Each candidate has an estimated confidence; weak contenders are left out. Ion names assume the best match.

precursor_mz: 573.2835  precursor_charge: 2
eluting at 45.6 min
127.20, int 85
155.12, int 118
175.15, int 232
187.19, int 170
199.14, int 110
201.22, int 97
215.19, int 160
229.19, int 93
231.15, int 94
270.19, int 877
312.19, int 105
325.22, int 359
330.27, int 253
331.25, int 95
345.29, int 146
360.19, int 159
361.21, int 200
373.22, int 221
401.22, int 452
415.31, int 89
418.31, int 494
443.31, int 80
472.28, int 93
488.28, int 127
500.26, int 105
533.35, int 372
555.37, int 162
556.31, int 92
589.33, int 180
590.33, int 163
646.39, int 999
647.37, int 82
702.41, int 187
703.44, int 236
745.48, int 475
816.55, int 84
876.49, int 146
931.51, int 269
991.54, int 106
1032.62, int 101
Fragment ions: y1 = 175.15, y3 = 361.21, y4 = 418.31, y5 = 533.35, y6 = 646.39, y7 = 745.48, y8 = 876.49, y9 = 991.54, b2 = 155.12, b3 = 270.19, b4 = 401.22, b5 = 500.26, a2 = 127.20, a5 = 472.28, a4 or y7 2+ = 373.22, y6 13C = 647.37
Top candidate: [Delta:H(2)C(2)]-AGDMVIDGSVR [highly likely]
Error: -1.9 ppm
Share of listed intensity explained: 58%
Bond coverage: 8 of 10

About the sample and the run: The sample: organism: Salmonella enterica serovar Typhimurium; material: cells; medium: M9CA medium with glucose. For digestion, trypsin was used. Instrument | Orbitrap Fusion Lumos. The fragment scans are low resolution (about ±0.5 m/z).